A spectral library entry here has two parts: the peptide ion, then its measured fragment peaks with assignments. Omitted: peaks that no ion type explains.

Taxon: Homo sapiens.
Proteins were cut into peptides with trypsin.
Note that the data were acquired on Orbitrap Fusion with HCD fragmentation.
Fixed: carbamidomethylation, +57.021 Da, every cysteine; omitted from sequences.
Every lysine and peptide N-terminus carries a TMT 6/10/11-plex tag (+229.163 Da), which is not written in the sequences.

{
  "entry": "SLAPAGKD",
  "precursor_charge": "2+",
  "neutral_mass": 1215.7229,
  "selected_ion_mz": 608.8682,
  "peaks": [[716.411, 100, "y5+"], [230.170, 97, "whole tag"], [501.322, 73, "b3+"], [430.285, 68, "b2+"], [317.201, 57, "b1+"], [787.452, 30, "y6+"], [402.290, 22, "a2+"], [548.318, 22, "y3+"], [473.325, 18, "a3+"], [289.208, 13, "a1+"], [619.361, 13, "y4+"], [900.540, 12, "y7+"], [669.411, 10, "b5+"], [491.298, 9, "y2+"], [726.432, 8, "b6+"], [542.355, 7, "b7++"], [698.398, 6, "y5-H2O+"], [583.377, 6, "int PAGK"], [599.861, 6, "prec-H2O++"]]
}
Confidence: firm, 99%